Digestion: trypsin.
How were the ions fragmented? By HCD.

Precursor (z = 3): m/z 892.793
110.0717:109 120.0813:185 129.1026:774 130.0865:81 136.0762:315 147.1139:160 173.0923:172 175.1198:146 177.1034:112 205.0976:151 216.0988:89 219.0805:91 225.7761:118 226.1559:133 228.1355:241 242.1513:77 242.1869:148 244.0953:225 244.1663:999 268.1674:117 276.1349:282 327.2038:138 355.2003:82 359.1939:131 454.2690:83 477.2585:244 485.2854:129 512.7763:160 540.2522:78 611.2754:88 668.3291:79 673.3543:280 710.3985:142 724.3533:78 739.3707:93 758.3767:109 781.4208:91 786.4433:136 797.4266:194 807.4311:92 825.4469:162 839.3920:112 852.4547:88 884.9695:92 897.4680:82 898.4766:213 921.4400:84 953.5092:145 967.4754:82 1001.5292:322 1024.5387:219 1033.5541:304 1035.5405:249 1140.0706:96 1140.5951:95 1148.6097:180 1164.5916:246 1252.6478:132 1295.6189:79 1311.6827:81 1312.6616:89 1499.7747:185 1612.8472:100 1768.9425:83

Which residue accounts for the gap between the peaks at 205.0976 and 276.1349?
Gap 71.0373: alanine (A), residue mass 71.0371.

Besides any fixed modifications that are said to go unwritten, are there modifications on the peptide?
Yes, list oxidation on M4.

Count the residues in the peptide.
Number of residues: 26.

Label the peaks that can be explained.
y(1) +R 175.1198 | y(5) 485.2854 | y(7) +PQ 710.3985 | y(8) +S 797.4266 | y(9) +T 898.4766 | y(10) +H 1035.5405 | y(11) +L 1148.6097 | y(12) +Y 1311.6827 | y(14) +ST 1499.7747 | y(15) +I 1612.8472 | y(17) +GV 1768.9425 | y(17)++ 884.9695 | y(20)++ +PSI 1033.5541 | b(2) +GF 205.0976 | b(3) +A 276.1349 | y(20)-H2O++ 1024.5387 | a(2) 177.1034 | internal PSIG 355.2003 | internal PSIGV 454.2690 | immonium H 110.0717 | immonium F 120.0813 | immonium Y 136.0762

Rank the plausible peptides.
GFAM[Oxidation]STPSIGVISTYLHTSPQPGVGR
Estimated probability: 0.90